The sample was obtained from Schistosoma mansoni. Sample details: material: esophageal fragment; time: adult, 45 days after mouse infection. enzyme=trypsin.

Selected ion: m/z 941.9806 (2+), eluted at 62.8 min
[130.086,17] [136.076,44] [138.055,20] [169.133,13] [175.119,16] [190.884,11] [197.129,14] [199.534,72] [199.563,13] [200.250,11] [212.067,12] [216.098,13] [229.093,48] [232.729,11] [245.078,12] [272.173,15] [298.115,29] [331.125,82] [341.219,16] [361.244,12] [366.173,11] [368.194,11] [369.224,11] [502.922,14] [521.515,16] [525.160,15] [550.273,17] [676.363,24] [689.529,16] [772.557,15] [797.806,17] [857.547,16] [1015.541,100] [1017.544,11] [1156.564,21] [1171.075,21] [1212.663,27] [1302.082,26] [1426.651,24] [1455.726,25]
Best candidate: NNSLNEPVPLEWELTK (very likely, 90%)
Backbone bonds with an ion: 4 of 15
Protein: Enhancer of mRNA-decapping protein 4 (A0A3Q0KRM3)
Position in protein: 162-177
Stretches of unproven order: S3-V8, P9-E11, W12-E13, L14-K16
Peak identities:
m/z 1015.541: y(8)
m/z 229.093: b(2)
m/z 298.115: b(3)-H2O
m/z 676.363: y(5)
m/z 130.086: y(1)-NH3
m/z 212.067: b(2)-NH3
m/z 361.244: y(3)